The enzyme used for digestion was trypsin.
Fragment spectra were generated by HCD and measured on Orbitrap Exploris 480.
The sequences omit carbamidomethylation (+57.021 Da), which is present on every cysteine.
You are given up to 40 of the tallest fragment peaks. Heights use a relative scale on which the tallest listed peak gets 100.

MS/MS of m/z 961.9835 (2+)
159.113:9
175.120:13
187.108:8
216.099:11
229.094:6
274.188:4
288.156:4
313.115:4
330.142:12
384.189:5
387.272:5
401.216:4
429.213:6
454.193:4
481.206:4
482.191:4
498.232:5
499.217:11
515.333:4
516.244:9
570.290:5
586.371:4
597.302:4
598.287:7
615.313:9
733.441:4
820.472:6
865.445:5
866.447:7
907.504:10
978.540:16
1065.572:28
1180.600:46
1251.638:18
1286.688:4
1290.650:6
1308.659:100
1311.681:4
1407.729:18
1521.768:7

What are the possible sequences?
SVTNNVGAN[Deamidated]SASSFAQLVR
How sure: 99%

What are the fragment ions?
a2 (159.113), y1 (175.120), b2 (187.108), int. TN (216.099), int. NN (229.094), y2 (274.188), b3 (288.156), int. TNN (330.142), b4-H2O (384.189), y3 (387.272), int. VTNN (429.213), b5-H2O (498.232), b5-NH3 (499.217), y4 (515.333), b5 (516.244), y5 (586.371), b6-H2O (597.302), b6-NH3 (598.287), b6 (615.313), y6 (733.441), y7 (820.472), y8 (907.504), y9 (978.540), y10 (1065.572), y11 (1180.600), y12 (1251.638), y13-H2O (1290.650), y13 (1308.659), y14 (1407.729), y15 (1521.768)